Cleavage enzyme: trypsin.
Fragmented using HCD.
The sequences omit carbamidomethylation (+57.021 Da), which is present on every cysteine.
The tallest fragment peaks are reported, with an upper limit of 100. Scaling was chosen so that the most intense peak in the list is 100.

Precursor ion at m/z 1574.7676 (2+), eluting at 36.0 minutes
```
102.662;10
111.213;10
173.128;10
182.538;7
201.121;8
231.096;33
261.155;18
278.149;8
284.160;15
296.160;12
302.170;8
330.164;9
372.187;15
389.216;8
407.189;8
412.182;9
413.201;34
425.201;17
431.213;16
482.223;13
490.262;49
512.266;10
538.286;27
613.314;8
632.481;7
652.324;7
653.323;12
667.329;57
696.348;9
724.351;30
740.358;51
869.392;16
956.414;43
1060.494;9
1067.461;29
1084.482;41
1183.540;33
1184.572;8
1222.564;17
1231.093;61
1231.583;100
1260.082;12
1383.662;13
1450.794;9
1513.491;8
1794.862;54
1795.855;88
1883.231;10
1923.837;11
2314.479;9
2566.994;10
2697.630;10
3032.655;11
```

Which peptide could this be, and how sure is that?
SLTEVTGPPTELEPAQDSLVQSESYTQNK
Assignment confidence: firm

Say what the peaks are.
y16 isotope at 1795.855; y22++ at 1231.093; internal PPTELE at 667.329; y16 at 1794.862; y6 at 740.358; y4 at 490.262; y8 at 956.414; y9 at 1084.482; b4-H2O at 413.201; internal TE at 231.096; y10 at 1183.540; y9-NH3 at 1067.461; internal PPTEL at 538.286; y2 at 261.155; internal PPTE at 425.201; y22-NH3++ at 1222.564; y7 at 869.392; b4 at 431.213; y3-NH3 at 372.187; b3-H2O at 284.160; y12 at 1383.662; internal PPT at 296.160; y5 at 653.323; b5-H2O at 512.266; a2 at 173.128; internal PAQD at 412.182; internal TEV at 330.164; b6-H2O at 613.314; b3 at 302.170; b2 at 201.121; y3 at 389.216; internal PPT-H2O at 278.149

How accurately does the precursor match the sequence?
The mass error is +3.5 ppm, as the calculated m/z is 1574.7621.